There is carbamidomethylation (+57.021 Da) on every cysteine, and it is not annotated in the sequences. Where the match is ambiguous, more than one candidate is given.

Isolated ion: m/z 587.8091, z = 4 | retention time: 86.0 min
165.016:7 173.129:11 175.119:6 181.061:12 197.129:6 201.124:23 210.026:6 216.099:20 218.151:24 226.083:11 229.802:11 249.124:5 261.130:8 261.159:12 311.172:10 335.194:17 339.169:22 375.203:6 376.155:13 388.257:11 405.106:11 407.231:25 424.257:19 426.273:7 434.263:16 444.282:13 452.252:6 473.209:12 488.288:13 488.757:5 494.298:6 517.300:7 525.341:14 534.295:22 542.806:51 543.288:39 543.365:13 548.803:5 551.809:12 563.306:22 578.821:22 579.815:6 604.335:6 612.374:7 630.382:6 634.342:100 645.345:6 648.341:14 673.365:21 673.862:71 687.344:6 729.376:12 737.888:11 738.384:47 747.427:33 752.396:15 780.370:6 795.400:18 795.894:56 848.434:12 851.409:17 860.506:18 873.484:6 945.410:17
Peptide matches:
1. KTITVSQDEGVRPSTTMQ(deam)GLAK [0.98]
Modifications: deamidation on Q18; Molecular formula: C98H170N28O36S; Precursor error: +0.8 ppm
Annotation: 218.151 (y2), 388.257 (y4), 517.300 (y5), 648.341 (y6), 375.203 (y7²⁺), 645.345 (y12²⁺), 673.862 (y13²⁺), 738.384 (y14²⁺), 795.894 (y15²⁺), 444.282 (b4), 630.382 (b6), 201.124 (y2-NH3), 729.376 (y14-H2O²⁺), 851.409 (y16-NH3²⁺), 426.273 (b4-H2O), 525.341 (b5-H2O), 612.374 (b6-H2O)

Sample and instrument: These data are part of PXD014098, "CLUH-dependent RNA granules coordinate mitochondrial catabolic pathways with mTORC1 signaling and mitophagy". Taxonomy: Mus musculus. Sample conditions: material: primary hepatocytes; genotype: liver-specific Cluh knockout. Digestion enzyme: trypsin. Instrument: Q Exactive; fragmentation: HCD.